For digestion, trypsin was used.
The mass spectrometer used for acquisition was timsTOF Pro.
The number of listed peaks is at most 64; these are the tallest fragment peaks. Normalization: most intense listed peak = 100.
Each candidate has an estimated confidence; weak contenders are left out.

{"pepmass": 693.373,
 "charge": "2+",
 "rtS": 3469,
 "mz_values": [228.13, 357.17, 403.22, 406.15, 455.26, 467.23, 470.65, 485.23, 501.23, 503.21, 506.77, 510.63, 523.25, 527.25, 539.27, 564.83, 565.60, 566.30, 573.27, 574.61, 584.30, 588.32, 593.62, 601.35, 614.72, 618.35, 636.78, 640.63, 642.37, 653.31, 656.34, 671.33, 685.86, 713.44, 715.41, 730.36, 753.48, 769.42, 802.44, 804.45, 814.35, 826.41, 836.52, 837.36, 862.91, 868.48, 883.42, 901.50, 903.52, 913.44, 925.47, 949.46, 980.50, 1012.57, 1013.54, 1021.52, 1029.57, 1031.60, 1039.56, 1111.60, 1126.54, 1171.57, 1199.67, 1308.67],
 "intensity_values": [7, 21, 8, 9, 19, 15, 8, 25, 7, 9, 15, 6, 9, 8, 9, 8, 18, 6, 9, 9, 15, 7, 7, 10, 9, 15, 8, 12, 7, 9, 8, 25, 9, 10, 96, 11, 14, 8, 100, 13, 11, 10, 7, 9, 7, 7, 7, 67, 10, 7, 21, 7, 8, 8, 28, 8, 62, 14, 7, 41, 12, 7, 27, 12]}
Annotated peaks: 618.35: y6; 715.41: y7; 802.44: y8; 901.50: y9; 1029.57: y10; 1199.67: y12; 357.17: b4; 485.23: b5; 584.30: b6; 671.33: b7; 506.77: y10-NH3^2; 1111.60: y11-NH3; 656.34: y13-NH3^2; 467.23: b5-H2O; 566.30: b6-H2O
Top candidate: GEAVQVSPPFLGGK, probability 99%
PTMs: none
Calculated mass: 1384.7351 Da
Cleavages seen: 6 of 13